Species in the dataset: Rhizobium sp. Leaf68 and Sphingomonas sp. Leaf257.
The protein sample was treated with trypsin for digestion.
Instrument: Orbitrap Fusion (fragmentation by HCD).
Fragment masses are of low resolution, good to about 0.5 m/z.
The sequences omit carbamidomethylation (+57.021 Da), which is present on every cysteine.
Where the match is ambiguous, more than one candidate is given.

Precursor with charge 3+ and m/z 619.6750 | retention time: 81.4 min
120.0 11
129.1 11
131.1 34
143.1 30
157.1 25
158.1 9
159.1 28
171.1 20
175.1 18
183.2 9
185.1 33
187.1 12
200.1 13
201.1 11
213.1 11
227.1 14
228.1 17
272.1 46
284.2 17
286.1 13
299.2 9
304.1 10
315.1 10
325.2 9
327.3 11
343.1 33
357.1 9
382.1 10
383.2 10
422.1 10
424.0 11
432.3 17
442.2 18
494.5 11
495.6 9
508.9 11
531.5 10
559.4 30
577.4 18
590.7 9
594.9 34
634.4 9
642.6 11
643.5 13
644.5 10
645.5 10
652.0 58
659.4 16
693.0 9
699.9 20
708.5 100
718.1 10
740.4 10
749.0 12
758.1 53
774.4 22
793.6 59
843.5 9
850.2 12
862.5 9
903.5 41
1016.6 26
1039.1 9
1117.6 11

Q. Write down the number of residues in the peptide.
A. The peptide has 17 residues.

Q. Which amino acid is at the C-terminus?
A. R, arginine.

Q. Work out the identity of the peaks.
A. {"y12++": 708.5, "y14++": 793.6, "y11++": 652.0, "y13++": 758.1, "b3+": 272.1, "y7+": 903.5, "a2+": 131.1, "y10++": 594.9, "b4+": 343.1, "y9++": 559.4, "b2+": 159.1, "y8+": 1016.6, "y1-H2O+": 157.1, "y6+": 774.4, "y1+": 175.1, "b5+": 442.2, "y3+": 432.3, "y5+": 659.4, "y2-H2O+": 286.1, "y15++": 850.2, "y9+": 1117.6, "y8++": 508.9, "y2+": 304.1, "b8+": 740.4, "b4-H2O+": 325.2}

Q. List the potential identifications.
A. SALAVLNATLEDQVKER
Match confidence: 99%

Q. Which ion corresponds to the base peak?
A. The identity of the m/z 708.5 peak is y12++: the last 12 residues (LNATLEDQVKER), charge 2+.